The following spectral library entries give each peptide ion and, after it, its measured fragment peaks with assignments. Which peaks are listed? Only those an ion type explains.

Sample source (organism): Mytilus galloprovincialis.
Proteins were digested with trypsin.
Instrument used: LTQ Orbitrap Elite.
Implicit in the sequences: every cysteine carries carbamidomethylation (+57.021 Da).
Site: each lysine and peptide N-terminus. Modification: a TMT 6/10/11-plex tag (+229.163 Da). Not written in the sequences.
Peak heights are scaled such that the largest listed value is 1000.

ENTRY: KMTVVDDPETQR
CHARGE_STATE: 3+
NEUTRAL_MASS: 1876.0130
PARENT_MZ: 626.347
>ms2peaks
158.0923	54 [y1-NH3]
175.1189	141 [y1]
230.1701	281 [whole tag]
328.1503	40 [internal PET]
387.1987	47 [y3-NH3]
404.2247	56 [y3]
613.2933	59 [y5-NH3]
630.3203	1000 [y5]
745.3469	47 [y6]
959.4424	72 [y8]
1290.5908	49 [y11]
Certainty: 0.99

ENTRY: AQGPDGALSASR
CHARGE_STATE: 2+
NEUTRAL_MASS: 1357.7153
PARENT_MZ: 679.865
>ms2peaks
101.0705	47 [Q immonium]
112.0862	64 [R-NH3 immonium]
158.0916	143 [y1-NH3]
175.1186	538 [y1]
230.1697	999 [whole tag]
245.1237	125 [y2-NH3]
262.1507	62 [y2]
270.1080	69 [internal GPD]
273.2116	247 [a1]
301.2069	311 [b1]
341.1445	61 [internal PDGA]
401.2710	105 [a2]
403.1927	74 [y4-NH3]
429.2651	193 [b2]
486.2856	150 [b3]
661.3611	1000 [y7]
698.3697	217 [b5]
755.3849	322 [b6]
798.4298	176 [a7]
826.4252	504 [b7]
855.4272	58 [y9-H2O]
873.4445	64 [y9]
930.4600	259 [y10]
1026.5323	66 [b9]
1058.5242	73 [y11]
Certainty: 0.99

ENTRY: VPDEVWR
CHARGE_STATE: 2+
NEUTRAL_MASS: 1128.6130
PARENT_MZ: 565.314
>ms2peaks
102.0546	96 [E immonium]
158.0923	122 [y1-NH3]
175.1188	406 [y1]
230.1701	1000 [whole tag]
301.2445	334 [a1]
329.2380	385 [b1]
342.1287	455 [internal PDE]
344.1719	188 [y2-NH3]
361.1971	112 [y2]
441.1981	207 [internal PDEV]
460.2642	143 [y3]
589.3105	332 [y4]
642.3655	92 [a4]
670.3605	316 [b4]
769.4332	147 [b5]
784.3635	171 [y6-NH3]
801.3875	407 [y6]
Certainty: 0.98